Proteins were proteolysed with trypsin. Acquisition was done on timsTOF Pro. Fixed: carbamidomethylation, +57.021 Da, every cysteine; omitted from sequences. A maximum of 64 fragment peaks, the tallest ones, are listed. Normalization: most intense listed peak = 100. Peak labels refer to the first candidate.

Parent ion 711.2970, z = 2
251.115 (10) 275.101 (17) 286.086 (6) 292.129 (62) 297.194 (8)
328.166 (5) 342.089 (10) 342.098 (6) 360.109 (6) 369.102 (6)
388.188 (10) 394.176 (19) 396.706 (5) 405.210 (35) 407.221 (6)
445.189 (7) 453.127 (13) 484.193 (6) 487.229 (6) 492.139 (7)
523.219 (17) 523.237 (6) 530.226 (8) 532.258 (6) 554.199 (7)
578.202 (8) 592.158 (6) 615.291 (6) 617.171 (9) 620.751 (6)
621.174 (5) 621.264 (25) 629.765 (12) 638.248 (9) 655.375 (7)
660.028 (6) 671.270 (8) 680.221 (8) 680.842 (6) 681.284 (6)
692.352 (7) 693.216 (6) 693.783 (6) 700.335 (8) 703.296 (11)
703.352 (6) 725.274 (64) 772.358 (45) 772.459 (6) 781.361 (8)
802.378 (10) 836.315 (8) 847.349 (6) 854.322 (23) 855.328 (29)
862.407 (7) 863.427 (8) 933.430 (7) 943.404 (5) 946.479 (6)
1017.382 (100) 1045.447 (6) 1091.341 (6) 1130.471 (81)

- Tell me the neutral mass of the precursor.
  1420.579 Da = 2 × (m/z − 1.00728).

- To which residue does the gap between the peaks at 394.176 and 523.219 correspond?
  The gap equals 129.043 and corresponds to glutamate (E), which has a residue mass of 129.043.

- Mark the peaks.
  m/z 394.176: y3
m/z 523.219: y4
m/z 638.248: y5
m/z 725.274: y6
m/z 854.322: y7
m/z 1017.382: y8
m/z 1130.471: y9
m/z 629.765: y10++
m/z 292.129: b2
m/z 405.210: b3
m/z 836.315: y7-H2O
m/z 275.101: b2-NH3
m/z 388.188: b3-NH3
m/z 492.139: int SDEC

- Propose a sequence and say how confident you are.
  YQLYESDECSK (very strong, 99%)

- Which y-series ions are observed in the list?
  y3, y4, y5, y6, y7, y8, y9 and y10.

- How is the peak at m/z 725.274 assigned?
  m/z 725.274 is labelled y6, which refers to the last 6 residues (SDECSK), charge 1+.